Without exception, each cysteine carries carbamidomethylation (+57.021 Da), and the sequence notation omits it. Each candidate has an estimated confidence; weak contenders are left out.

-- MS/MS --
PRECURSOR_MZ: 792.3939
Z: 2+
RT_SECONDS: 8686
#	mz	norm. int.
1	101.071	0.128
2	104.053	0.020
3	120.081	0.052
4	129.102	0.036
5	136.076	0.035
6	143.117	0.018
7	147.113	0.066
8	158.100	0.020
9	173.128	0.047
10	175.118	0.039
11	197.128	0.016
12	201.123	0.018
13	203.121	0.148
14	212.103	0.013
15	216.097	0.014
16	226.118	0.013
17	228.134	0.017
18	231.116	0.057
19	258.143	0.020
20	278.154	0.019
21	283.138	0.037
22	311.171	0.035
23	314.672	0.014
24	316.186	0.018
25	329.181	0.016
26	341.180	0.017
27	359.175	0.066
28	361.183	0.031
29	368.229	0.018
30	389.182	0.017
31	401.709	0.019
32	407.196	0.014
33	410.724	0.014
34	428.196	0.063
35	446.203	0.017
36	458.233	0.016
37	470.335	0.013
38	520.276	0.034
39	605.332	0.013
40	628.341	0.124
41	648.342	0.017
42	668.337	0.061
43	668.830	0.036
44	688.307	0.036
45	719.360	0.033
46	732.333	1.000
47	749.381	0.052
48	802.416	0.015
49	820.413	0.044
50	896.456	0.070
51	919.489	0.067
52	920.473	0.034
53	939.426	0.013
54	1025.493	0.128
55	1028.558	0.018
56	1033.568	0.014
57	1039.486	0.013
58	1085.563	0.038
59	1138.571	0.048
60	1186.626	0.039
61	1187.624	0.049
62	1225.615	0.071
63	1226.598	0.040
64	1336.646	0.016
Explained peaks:
| m/z | ion |
|---|---|
| 101.071 | imm(Q) |
| 104.053 | imm(M) |
| 120.081 | imm(F) |
| 129.102 | y1-H2O |
| 147.113 | y1 |
| 203.121 | a2 |
| 231.116 | b2 |
| 278.154 | y2 |
| 311.171 | internal-QSI-H2O |
| 329.181 | internal-QSI |
| 359.175 | b3 |
| 389.182 | y3-H2O |
| 407.196 | y3 |
| 428.196 | b4-H2O |
| 446.203 | b4 |
| 520.276 | y4 |
| 648.342 | y5 |
| 668.337 | y11-H2O²⁺ |
| 668.830 | y11-NH3²⁺ |
| 749.381 | y6 |
| 896.456 | y7 |
| 1025.493 | y8 |
| 1138.571 | y9 |
| 1225.615 | y10 |
| 1336.646 | y11-NH3 |
First choice: MVQSIEFTQIEMK (0.99)
Modified residues: none
Calculated mass: 1582.7735 Da
Precursor error: -0.2 ppm
Share of listed intensity explained: 38%
Cleavages seen: 11 of 12
Protein: Charged multivesicular body protein 6 (CHMP6, Q96FZ7)
Taxon: Homo sapiens
Stretches of unproven order: M1-V2

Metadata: organism=Homo sapiens. Recorded for this sample: material: colorectal tissue, microdissected cells (FFPE); clinical group: adenoma. Precursor fragmentation: HCD.